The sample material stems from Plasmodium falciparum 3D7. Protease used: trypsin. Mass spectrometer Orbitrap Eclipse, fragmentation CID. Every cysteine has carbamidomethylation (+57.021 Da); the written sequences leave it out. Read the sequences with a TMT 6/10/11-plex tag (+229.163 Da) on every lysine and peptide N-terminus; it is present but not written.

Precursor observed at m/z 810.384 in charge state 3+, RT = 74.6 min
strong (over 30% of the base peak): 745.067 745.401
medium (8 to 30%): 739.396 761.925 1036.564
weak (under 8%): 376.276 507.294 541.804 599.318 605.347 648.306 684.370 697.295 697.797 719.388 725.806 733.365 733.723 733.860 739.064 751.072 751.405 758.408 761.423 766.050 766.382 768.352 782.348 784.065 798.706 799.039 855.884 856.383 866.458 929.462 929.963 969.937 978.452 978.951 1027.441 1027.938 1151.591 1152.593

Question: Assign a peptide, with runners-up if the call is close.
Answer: NEKNS[Phospho]S[Phospho]DGIFNNDK
Assignment confidence: very strong, 99%

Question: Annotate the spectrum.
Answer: y_1 = 376.276, y_3 = 605.347, y_4 = 719.388, y_5 = 866.458, y_7 = 1036.564, y_8 = 1151.591, y_12^2 = 978.951, b_7^2 = 697.295, b_8^2 = 725.806, b_9^2 = 782.348, b_10^2 = 855.884, b_13^2 = 1027.441, y_12-98^2 = 929.963, b_5-98^2 = 507.294, b_7-98^2 = 648.306, b_9-98^2 = 733.365, b_13-98^2 = 978.452, EKNS[Phospho] internal = 768.352, b_7^2 13C = 697.797, b_9-98^2 13C = 733.860, b_10^2 13C = 856.383, y_8 13C = 1152.593